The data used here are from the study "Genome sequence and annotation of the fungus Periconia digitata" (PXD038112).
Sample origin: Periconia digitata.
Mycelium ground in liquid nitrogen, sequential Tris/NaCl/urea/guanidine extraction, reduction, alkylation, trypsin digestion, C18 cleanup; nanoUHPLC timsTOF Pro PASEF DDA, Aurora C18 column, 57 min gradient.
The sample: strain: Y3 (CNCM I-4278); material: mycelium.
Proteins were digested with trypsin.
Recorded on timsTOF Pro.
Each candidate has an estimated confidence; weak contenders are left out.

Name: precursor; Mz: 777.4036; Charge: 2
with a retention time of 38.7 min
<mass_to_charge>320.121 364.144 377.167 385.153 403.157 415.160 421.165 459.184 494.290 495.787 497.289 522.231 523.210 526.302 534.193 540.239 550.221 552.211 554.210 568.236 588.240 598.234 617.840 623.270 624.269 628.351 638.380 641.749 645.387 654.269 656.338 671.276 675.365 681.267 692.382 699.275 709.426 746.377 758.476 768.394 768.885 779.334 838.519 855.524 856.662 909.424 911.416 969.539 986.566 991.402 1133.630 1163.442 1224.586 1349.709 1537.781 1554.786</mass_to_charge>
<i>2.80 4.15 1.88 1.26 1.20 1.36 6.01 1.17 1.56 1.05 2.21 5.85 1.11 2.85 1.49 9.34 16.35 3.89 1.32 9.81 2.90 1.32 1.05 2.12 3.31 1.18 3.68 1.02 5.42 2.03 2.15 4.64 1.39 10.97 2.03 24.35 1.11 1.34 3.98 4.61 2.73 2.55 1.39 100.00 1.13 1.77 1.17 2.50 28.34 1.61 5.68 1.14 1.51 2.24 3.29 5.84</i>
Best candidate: GFDTFMPISNIIAK - 99%
Mods: none
Formula: C72H112N16O20S
Calculated mass: 1552.7960 Da
Share of listed intensity explained: 78%
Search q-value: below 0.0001
Annotated peaks:
- 320.121: b(3)
- 403.157: b(4)-18
- 421.165: b(4)
- 540.239: a(5)
- 550.221: b(5)-18
- 568.236: b(5)
- 617.840: y(11)^2
- 628.351: y(6)-17
- 638.380: internal PISNII
- 645.387: y(6)
- 671.276: a(6)
- 675.365: y(12)^2
- 681.267: b(6)-18
- 699.275: b(6)
- 758.476: y(7)
- 768.394: precursor-18^2
- 768.885: precursor-17^2
- 855.524: y(8)
- 909.424: b(8)
- 969.539: y(9)-17
- 986.566: y(9)
- 1133.630: y(10)
- 1349.709: y(12)